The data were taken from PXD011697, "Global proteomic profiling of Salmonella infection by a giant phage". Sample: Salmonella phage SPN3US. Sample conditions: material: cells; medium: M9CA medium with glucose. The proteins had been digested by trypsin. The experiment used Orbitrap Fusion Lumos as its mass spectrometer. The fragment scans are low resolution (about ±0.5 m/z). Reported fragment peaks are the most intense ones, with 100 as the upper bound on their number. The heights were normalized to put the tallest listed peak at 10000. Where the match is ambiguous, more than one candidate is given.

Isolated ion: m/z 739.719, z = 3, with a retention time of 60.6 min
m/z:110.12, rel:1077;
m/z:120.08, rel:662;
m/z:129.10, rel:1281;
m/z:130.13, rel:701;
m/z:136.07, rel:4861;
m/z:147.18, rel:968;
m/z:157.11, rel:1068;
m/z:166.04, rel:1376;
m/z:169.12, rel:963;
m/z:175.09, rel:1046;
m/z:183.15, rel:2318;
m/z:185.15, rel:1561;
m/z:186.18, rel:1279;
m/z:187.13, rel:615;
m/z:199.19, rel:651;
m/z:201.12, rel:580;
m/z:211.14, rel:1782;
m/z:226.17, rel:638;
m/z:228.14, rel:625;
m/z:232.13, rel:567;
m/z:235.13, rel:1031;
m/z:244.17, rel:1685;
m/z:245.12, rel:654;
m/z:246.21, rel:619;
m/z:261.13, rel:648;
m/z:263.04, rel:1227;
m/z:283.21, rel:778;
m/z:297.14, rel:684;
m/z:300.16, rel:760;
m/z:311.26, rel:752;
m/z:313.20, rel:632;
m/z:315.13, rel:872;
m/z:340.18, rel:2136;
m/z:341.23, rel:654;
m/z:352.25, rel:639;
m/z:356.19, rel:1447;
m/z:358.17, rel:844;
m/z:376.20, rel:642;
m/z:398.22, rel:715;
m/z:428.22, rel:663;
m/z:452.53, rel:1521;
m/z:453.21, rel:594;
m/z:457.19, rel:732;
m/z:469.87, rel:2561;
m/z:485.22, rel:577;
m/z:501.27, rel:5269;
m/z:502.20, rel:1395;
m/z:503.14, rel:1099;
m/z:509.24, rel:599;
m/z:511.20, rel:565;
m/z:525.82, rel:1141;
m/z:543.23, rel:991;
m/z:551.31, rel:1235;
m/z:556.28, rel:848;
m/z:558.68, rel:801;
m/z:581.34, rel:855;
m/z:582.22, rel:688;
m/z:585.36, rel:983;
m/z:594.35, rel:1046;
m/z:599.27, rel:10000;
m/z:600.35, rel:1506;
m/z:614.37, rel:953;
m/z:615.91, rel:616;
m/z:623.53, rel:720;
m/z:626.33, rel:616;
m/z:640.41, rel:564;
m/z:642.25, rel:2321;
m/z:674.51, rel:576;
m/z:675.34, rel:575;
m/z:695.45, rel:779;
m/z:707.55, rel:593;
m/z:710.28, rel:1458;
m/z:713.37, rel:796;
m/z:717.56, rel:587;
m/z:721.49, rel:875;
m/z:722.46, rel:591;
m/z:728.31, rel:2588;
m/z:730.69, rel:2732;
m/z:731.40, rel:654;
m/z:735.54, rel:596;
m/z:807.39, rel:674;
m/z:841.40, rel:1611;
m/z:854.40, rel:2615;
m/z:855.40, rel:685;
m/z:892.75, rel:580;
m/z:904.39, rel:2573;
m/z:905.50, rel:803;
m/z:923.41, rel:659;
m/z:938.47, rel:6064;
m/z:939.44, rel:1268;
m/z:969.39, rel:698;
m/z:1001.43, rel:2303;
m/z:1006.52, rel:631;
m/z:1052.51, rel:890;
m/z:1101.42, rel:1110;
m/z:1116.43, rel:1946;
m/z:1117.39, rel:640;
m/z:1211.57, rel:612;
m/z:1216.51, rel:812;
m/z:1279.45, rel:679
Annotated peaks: 175.09 -> y1 +R; 807.39 -> y6; 904.39 -> y7 +P; 1001.43 -> y8 +P; 501.27 -> y8^2; 1211.57 -> y10 +PL; 1052.51 -> y18^2; 185.15 -> b2 +IA; 556.28 -> b5 +EQN; 1006.52 -> b9; 1216.51 -> b11 +PL; 543.23 -> b10-H2O^2; 157.11 -> a2 or y1-H2O; 110.12 -> imm(H)
Candidate peptides:
1. IAEQNVIHTPLPPGQQW(+31.99)TR (80%)
Precursor neutral mass: 2216.135 Da